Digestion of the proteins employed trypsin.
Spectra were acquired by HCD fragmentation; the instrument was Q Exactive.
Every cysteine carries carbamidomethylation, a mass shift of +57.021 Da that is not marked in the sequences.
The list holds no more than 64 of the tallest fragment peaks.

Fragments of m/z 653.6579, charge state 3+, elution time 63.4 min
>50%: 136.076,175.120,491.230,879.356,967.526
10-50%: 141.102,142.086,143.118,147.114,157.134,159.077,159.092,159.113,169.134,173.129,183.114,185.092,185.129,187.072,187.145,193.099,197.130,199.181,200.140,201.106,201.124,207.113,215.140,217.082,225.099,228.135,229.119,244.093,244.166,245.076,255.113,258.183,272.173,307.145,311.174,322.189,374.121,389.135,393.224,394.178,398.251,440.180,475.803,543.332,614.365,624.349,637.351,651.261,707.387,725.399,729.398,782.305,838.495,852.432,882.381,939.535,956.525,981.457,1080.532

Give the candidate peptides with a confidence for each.
* RQIPETIELPMCPSCK | confident

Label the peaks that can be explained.
y1 147.114, y2 307.145, y3 394.178, y4 491.230, y5 651.261, y6 782.305, y7 879.356, y7++ 440.180, b3 398.251, b5 624.349, b6 725.399, b8 967.526, b6-H2O 707.387, a8 939.535, internal-PMC 389.135

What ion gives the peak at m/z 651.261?
m/z 651.261 = y5; the last 5 residues (CPSCK), charge 1+.

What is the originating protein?
Uncharacterized protein (KsCSTR_31520, Q1Q4X7, Kuenenia stuttgartiensis), residues 45 to 60; number of other genes with the same peptide: 1.